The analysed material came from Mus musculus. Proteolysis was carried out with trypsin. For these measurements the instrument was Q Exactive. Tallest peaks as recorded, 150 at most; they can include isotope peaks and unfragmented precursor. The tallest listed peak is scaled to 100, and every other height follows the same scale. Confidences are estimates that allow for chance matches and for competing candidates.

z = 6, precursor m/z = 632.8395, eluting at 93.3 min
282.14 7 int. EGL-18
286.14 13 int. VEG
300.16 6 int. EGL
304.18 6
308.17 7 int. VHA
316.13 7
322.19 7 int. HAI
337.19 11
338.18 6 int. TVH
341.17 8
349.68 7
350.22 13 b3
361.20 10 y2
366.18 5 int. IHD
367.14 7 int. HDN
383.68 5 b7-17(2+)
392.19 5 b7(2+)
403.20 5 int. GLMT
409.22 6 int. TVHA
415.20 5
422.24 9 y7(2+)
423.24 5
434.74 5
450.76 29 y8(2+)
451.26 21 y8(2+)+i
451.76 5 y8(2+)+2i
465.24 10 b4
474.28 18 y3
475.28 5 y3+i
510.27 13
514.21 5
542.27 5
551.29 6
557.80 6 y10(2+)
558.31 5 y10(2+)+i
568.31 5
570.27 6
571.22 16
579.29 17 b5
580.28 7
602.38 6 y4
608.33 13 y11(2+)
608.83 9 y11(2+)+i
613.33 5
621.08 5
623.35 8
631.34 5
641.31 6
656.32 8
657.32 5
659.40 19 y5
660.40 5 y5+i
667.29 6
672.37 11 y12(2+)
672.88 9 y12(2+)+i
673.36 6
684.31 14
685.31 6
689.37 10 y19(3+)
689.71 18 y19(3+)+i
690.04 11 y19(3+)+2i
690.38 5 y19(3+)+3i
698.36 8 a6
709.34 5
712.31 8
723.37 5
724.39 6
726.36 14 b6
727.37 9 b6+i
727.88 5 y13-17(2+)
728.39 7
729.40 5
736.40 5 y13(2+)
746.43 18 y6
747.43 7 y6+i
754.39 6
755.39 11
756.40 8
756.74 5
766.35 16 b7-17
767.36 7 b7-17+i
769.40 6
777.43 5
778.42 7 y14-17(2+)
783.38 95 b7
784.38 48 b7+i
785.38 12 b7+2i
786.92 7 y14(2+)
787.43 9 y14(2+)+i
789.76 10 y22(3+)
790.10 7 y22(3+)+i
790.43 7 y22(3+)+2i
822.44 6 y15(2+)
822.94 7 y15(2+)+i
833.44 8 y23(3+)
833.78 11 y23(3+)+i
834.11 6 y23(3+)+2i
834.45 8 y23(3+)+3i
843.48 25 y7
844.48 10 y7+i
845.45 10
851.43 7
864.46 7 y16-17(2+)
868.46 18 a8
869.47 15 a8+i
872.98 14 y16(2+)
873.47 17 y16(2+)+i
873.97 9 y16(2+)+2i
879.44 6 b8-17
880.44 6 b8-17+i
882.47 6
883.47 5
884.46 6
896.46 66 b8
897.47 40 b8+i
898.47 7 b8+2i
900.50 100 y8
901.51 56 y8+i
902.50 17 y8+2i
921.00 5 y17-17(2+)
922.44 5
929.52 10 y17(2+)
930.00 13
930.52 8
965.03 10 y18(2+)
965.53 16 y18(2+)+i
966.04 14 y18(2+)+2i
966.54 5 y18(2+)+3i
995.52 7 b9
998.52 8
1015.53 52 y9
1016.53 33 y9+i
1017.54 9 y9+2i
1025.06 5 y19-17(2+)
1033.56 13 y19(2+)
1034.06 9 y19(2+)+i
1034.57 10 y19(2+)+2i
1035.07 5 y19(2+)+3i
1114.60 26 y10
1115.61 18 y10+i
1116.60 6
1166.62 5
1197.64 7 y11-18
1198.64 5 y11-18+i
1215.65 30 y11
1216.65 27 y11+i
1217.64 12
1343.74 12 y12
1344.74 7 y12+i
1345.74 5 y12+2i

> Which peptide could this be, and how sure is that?
VIHDNFGIVEGLMTTVHAITATQKTVDGPSGKLWR
Probability correct: 99%
Other candidates: none

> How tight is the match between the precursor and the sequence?
m/z (calc) = 632.8378; error = +2.8 ppm.